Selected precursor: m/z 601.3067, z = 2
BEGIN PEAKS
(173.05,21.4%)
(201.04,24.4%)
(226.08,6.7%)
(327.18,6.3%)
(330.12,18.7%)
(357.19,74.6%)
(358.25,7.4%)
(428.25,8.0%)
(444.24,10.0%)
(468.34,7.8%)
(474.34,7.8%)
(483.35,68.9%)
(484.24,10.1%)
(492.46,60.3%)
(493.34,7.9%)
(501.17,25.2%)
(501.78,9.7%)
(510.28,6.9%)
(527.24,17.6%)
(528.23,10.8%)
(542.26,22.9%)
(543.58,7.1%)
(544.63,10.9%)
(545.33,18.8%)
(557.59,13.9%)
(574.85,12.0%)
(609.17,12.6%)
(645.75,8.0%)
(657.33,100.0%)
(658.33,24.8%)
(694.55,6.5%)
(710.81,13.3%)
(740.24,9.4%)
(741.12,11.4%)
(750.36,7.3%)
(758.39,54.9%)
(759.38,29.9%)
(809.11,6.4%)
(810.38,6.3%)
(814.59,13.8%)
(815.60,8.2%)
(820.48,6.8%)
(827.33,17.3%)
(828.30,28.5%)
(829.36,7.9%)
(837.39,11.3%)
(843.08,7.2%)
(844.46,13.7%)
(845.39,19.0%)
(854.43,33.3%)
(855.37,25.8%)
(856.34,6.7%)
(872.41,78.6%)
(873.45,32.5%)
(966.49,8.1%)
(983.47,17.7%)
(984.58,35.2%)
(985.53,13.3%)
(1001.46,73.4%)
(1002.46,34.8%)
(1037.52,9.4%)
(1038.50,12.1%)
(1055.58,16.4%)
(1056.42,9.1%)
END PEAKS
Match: SLENTN[+0.9840]GQPIK
ID confidence: good, 95%
Molecular formula: C50H84N14O20
Calculated monoisotopic mass: 1200.5986 Da
Error: +0.2 ppm
Cleavages seen: 7 of 10
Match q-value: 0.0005
Protein's organism: Mesomycoplasma hyopneumoniae
Neutral mass: 1200.599 Da
Order taken from the database: S1-L2, G7-Q8, P9-I10
Ions assigned:
657.33  y6
872.41  y8
357.19  y3
1001.46  y9
758.39  y7
1002.46  y9 iso1
873.45  y8 iso1
759.38  y7 iso1
828.30  b8-NH3
501.17  y9++
658.33  y6 iso1
201.04  b2
542.26  y5
173.05  a2
845.39  b8
545.33  b5
330.12  b3
983.47  y9-H2O
527.24  b5-H2O
827.33  b8-H2O
1055.58  b10
1038.50  b10-NH3
444.24  b4
1037.52  b10-H2O
1056.42  b10 iso1
829.36  b8-NH3 iso1
468.34  y4-NH3
358.25  y3 iso1

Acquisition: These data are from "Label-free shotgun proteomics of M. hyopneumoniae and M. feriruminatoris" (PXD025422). Organisms in this study: Mesomycoplasma hyopneumoniae 232 and Mycoplasma feriruminatoris. Recorded for this sample: strain: 232; material: cells; medium: Hayflick medium without glucose with 0.5% sodium pyruvate; time: 48 h growth. Cleaved with trypsin. Which instrument and fragmentation? LTQ Orbitrap Velos and CID. The fragment scans are low resolution (about ±0.5 m/z).